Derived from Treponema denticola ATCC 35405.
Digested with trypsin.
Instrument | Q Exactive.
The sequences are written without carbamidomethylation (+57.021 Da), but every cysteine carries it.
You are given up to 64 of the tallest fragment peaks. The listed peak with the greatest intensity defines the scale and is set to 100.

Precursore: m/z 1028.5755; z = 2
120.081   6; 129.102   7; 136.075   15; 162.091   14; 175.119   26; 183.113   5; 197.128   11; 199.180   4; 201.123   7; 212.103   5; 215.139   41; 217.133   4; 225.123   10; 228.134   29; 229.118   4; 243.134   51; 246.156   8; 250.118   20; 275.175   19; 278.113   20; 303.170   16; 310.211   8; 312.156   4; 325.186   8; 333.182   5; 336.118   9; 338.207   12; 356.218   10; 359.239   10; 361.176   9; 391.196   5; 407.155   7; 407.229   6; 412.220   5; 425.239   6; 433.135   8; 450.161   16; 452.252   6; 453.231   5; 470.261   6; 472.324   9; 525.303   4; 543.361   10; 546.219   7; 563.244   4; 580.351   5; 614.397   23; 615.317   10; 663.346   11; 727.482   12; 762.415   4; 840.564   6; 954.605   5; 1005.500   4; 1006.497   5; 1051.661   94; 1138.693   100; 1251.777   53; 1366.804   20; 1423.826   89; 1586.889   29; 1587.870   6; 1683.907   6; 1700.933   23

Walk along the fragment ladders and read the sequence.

From precursor m/z 1028.5755 and charge 2+, the neutral mass comes to 2055.136 Da.

y series from the C-terminal end, starting value H2O + H+ (19.018):
y1 175.119: +156.101 = R
y2 246.156: +71.037 = A
y3 359.239: +113.083 = L/I
y4 472.324: +113.085 = L/I
y5 543.361: +71.037 = A
y6 614.397: +71.036 = A
y7 727.482: +113.085 = L/I
y8 840.564: +113.082 = L/I
y9 954.605: +114.041 = N
y10 1051.661: +97.056 = P
y11 1138.693: +87.032 = S
y12 1251.777: +113.084 = L/I
y13 1366.804: +115.027 = D
y14 1423.826: +57.022 = G
y15 1586.889: +163.063 = Y
y16 1700.933: +114.044 = N
Between the last y ion and the whole peptide (MH+): 355.21 = a gap (residues unknown)

b ladder, starting at 1.007 for a proton, read from the N-terminus:
b2 243.134: +242.127 = perhaps E + L/I, or K + N (order unknown)
b3 356.218: +113.084 = L/I
b4 470.261: +114.043 = N

Sequence with mass gaps: <242.127>LNYGDLSPNLLAALLAR. Leu and Ile weigh the same, so both are written L.

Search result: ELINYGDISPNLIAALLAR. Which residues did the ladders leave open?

EL accounts for the 242.127 gap (calc. 242.127).
The whole peptide comes to 2055.136 Da, against 2055.136 measured.

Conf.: 0.99
Peak annotations: y1 (175.12), y2 (246.16), y3 (359.24), y4 (472.32), y5 (543.36), y6 (614.40), y7 (727.48), y8 (840.56), y9 (954.61), y10 (1051.66), y11 (1138.69), y12 (1251.78), y13 (1366.80), y14 (1423.83), y15 (1586.89), y16 (1700.93), b2 (243.13), b3 (356.22), b4 (470.26), y16-17 (1683.91), b2-18 (225.12), b3-18 (338.21), b4-18 (452.25), b4-17 (453.23), b5-18 (615.32), a2 (215.14), internal-IS-18 (183.11), internal-IS (201.12), internal-PN (212.10), internal-IN (228.13), internal-DI (229.12), internal-NY-28 (250.12), internal-NY (278.11), internal-PNL (325.19), internal-YGD (336.12), internal-INY (391.20), internal-ISPN (412.22), internal-NYGD (450.16), imm(Y) (136.08)